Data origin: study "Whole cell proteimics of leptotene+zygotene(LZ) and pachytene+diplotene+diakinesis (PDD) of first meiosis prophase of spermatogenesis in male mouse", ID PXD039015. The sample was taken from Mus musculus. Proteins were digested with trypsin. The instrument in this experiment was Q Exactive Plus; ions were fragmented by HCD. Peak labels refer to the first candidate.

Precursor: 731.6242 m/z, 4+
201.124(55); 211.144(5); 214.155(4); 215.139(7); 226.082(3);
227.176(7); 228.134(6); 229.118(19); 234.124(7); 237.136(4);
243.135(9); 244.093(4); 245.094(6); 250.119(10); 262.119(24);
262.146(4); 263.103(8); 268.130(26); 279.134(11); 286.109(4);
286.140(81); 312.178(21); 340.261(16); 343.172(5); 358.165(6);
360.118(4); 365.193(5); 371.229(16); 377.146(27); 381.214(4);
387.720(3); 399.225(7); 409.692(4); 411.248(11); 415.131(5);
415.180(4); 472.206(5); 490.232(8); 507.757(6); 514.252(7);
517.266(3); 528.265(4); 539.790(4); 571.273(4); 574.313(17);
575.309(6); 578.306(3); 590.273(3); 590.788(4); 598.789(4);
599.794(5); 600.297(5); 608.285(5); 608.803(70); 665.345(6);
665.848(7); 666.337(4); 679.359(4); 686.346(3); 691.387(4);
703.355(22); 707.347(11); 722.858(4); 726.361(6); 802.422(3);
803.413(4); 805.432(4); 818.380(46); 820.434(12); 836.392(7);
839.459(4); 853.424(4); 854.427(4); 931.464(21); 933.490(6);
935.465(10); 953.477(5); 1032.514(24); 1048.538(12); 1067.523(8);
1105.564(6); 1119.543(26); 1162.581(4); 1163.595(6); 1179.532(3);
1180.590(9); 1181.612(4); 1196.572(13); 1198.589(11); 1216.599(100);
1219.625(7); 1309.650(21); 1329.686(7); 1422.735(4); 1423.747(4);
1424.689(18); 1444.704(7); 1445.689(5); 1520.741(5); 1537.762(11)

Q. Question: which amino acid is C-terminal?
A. Arginine, i.e. R.

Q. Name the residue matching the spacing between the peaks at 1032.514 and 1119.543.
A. The gap amounts to 87.029; the matching residue is serine (S) at residue mass 87.032.

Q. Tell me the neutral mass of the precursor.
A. The expression (m/z − 1.00728) × 4 evaluates to 2922.468 Da.

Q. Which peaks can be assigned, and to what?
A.
ion	m/z
int. LD-CO	201.124
int. LP	211.144
int. TI	215.139
int. EN-H2O	226.082
int. VQ	228.134
int. LD	229.118
int. NF-CO	234.124
int. HV	237.136
int. IE	243.135
int. EN	244.093
int. NF	262.119
int. FD	263.103
b3-H2O	268.130
b3	286.140
y2	312.178
y5-H2O^2+	343.172
int. VQH	365.193
a4	371.229
int. NFD	377.146
b4-H2O	381.214
b4	399.225
y6^2+	409.692
y3	411.248
int. DIEN	472.206
int. INFD	490.232
y8-H2O^2+	507.757
int. PSTID	514.252
b5	528.265
y4	574.313
y10-H2O^2+	599.794
y10-H2O^2+ iso1	600.297
y10^2+	608.803
y11^2+	665.345
y11^2+ iso1	665.848
y5	703.355
y12^2+	722.858
y6	818.380
y7	931.464
y8	1032.514
b10	1105.564
y9	1119.543
y10	1216.599
y11	1329.686
y12	1444.704

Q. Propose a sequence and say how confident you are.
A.
1) GLDIENVQHVINFDLPSTIDEYVHR (firm, 99%)

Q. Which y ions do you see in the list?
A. y2, y3, y4, y5, y6, y7, y8, y9, y10, y11 and y12.

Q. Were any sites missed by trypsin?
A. Zero missed sites.

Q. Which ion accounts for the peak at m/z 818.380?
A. The peak at m/z 818.380 is y6: the last 6 residues (DEYVHR), charge 1+.

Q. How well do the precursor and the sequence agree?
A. Against the calculated m/z of 731.6201, the error is +5.6 ppm.